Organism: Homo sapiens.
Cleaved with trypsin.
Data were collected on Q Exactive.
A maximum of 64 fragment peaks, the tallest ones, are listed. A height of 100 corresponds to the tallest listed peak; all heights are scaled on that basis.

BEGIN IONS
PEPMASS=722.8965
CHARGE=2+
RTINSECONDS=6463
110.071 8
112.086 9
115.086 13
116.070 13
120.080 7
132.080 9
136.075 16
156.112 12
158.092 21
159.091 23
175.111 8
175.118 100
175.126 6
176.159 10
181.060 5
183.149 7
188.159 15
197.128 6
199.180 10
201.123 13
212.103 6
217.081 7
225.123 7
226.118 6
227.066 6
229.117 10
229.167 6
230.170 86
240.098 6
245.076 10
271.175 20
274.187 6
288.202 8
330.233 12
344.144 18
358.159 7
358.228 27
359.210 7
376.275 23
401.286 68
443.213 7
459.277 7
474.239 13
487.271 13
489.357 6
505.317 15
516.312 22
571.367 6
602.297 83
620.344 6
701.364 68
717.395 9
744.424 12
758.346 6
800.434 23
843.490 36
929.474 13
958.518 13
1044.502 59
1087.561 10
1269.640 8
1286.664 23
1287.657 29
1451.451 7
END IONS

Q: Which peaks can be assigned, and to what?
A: 175.118 is y1, 288.202 is y2, 401.286 is y3, 516.312 is y4, 744.424 is y6, 843.490 is y7, 958.518 is y8, 1087.561 is y9, 358.228 is b1, 487.271 is b2, 602.297 is b3, 701.364 is b4, 800.434 is b5, 929.474 is b6, 1044.502 is b7, 158.092 is y1-NH3, 271.175 is y2-NH3, 330.233 is a1, 459.277 is a2, 201.123 is internal VE-CO, 217.081 is internal ED-CO, 227.066 is internal ED-H2O, 229.117 is internal VE, 245.076 is internal ED, 344.144 is internal EDV, 358.159 is internal EDL, 443.213 is internal EDVV, 112.086 is imm(R-NH3), 230.170 is tag ion

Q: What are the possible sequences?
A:
- [+229.1629]-QEDVVEDLLR: 0.99

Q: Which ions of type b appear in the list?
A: b1, b2, b3, b4, b5, b6 and b7.